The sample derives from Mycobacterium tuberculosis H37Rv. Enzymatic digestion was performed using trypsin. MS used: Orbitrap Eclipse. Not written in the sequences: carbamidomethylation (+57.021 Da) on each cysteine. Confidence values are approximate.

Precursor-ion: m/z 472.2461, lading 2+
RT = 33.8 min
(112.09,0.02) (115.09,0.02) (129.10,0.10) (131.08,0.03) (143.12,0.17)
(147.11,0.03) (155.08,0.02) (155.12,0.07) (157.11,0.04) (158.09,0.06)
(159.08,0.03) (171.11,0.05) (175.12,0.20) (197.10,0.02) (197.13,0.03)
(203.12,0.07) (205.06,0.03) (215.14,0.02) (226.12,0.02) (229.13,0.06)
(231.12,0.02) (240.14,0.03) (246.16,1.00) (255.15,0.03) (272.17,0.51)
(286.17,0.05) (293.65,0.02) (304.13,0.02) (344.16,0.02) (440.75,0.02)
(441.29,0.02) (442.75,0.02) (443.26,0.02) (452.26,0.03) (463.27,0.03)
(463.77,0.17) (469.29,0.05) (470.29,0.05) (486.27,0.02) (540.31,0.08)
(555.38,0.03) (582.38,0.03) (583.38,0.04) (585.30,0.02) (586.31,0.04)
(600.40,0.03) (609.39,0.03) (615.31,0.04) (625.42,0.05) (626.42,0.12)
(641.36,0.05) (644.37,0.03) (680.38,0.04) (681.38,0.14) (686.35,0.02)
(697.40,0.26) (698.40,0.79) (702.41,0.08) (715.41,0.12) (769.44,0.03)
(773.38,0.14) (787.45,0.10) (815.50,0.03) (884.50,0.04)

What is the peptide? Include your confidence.
AVSAEVDPR
Confidence: confident, 99%
Runners-up: none close

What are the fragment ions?
y(2) 272.17
y(1) 175.12
a(2) 143.12
y(7) 773.38
y(1)-NH3 158.09
b(2) 171.11
y(1)-H2O 157.11
y(5) 615.31
b(3)-H2O 240.14
y(2)-NH3 255.15
y(6) 686.35
imm(R-NH3) 112.09
y(4) 486.27

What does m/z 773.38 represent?
The ion y(7) accounts for m/z 773.38: the last 7 residues (SAEVDPR), charge 1+.

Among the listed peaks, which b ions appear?
b2.

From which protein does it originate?
Probable oxidoreductase (Rv1774, O33177), residues 227 to 235.